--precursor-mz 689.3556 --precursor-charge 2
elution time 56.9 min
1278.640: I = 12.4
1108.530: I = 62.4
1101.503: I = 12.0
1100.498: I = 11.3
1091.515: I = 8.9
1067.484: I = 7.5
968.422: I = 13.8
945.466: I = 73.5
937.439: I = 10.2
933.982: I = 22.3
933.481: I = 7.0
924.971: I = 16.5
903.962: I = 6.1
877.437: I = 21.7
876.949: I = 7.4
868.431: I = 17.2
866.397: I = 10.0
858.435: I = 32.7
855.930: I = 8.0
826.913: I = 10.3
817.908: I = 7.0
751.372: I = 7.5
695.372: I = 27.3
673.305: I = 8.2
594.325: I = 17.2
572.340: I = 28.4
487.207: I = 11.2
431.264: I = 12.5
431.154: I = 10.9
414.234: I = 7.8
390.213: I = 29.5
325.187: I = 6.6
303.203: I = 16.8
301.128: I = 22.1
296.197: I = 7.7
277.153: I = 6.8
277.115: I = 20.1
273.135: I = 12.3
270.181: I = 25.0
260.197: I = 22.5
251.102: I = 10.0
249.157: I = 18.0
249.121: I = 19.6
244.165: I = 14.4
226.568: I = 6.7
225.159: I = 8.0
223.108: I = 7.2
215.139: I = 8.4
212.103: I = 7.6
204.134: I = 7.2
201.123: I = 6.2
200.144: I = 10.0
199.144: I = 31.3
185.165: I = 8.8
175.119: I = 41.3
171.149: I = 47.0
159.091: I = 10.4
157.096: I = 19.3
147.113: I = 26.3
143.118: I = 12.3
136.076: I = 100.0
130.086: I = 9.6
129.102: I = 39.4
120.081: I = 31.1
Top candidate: VGIYSYTYQGVK
Confidence: 0.99
Other contenders: none close
Molecular formula: C65H96N14O19 | Bonds covered: 10 of 11 | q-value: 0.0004
Matched peaks:
147.11	y1 +K
303.20	y3 +GV
431.26	y4 +Q
594.33	y5 +Y
695.37	y6 +T
858.44	y7 +Y
945.47	y8 +S
1108.53	y9 +Y
1278.64	y11 +GI
157.10	b2 +VG
270.18	b3 +I
130.09	y1-NH3
414.23	y4-NH3
129.10	a2
223.11	int YS-CO
249.16	int IY-CO
251.10	int YS
277.15	int IY
136.08	Imm-Y

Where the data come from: Species: Fervidobacterium pennivorans DSM 9078. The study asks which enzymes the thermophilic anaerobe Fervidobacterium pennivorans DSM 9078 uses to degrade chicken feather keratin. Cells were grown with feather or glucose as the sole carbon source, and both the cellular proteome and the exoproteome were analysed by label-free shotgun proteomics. Sample details: strain: DSM 9078; genome: CP003260. Enzyme used for proteolysis: trypsin. For these measurements the instrument was Orbitrap Exploris 480.